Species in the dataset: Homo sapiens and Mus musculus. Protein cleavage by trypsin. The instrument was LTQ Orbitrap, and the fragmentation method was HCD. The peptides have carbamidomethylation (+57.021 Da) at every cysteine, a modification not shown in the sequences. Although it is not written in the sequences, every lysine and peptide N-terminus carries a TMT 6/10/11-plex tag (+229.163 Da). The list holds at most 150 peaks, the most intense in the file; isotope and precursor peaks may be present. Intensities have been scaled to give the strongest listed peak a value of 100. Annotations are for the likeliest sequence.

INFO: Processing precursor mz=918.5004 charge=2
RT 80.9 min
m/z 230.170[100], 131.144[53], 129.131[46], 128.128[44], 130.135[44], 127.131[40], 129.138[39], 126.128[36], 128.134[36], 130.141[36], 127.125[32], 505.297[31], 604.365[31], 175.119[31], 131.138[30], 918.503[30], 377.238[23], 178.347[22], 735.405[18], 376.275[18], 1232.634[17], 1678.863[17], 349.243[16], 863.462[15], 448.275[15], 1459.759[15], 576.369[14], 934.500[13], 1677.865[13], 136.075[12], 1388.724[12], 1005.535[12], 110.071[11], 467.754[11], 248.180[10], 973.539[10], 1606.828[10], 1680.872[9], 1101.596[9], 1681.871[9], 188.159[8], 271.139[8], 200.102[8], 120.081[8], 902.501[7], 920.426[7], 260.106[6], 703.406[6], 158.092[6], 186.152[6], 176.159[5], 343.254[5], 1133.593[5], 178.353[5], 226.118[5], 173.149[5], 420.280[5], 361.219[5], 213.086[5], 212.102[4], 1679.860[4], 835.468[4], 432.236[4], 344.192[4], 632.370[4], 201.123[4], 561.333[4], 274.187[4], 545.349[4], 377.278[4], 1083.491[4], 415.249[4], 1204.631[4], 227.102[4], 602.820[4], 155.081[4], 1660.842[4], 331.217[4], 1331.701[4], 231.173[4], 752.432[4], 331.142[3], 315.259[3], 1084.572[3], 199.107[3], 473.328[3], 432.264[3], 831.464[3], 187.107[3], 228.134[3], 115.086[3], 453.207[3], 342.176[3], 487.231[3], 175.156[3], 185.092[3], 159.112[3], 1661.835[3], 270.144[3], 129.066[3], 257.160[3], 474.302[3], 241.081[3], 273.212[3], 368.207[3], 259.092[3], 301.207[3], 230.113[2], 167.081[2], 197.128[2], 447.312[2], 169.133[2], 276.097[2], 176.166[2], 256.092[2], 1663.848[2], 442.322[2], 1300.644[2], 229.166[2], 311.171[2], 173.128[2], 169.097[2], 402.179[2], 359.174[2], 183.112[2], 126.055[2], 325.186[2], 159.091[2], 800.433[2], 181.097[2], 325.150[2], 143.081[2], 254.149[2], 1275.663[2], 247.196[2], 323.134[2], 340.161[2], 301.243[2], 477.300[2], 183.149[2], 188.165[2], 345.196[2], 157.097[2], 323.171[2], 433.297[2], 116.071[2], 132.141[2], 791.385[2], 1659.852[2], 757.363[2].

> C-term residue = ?
Arginine (R).

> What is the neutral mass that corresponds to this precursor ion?
1834.986 Da, which is the difference m/z − 1.00728 multiplied by 2.

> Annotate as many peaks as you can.
mz,ion
175.119,y1
274.187,y2
361.219,y3
474.302,y4
561.333,y5
632.370,y6
703.406,y7
831.464,y8
902.501,y9
973.539,y10
1101.596,y11
1232.634,y12
1331.701,y13
1388.724,y14
1459.759,y15
377.238,b1
448.275,b2
505.297,b3
604.365,b4
735.405,b5
863.462,b6
934.500,b7
1005.535,b8
1133.593,b9
1204.631,b10
1275.663,b11
158.092,y1-NH3
257.160,y2-NH3
344.192,y3-NH3
1084.572,y11-NH3
349.243,a1
420.280,a2
477.300,a3
576.369,a4
835.468,a6
918.503,p 2+
115.086,int. AA-CO
129.066,int. AG
143.081,int. AA
157.097,int. GV
159.112,int. SV-CO
169.097,int. SV-H2O
173.128,int. SI-CO
183.112,int. SI-H2O
187.107,int. SV
200.102,int. QA
201.123,int. SI
212.102,int. AAS-H2O
228.134,int. AGV
230.113,int. AAS
260.106,int. MQ
271.139,int. QAA
331.142,int. MQA
342.176,int. AAQA
359.174,int. VMQ
402.179,int. MQAA
120.081,imm. F
230.170,intact tag
126.128,reporter ion
127.125,reporter ion
127.131,reporter ion
128.128,reporter ion
128.134,reporter ion
129.131,reporter ion
129.138,reporter ion
130.135,reporter ion
130.141,reporter ion
131.138,reporter ion
131.144,reporter ion
132.141,reporter ion isotope
231.173,intact tag isotope
345.196,y3-NH3 isotope

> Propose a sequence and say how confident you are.
  FAGVMQAAQAASISVR [99%]

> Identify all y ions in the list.
y1, y2, y3, y4, y5, y6, y7, y8, y9, y10, y11, y12, y13, y14 and y15.

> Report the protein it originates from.
Hydroxymethylglutaryl-CoA lyase, mitochondrial (Hmgcl, P38060, Mus musculus), residues 150 to 165.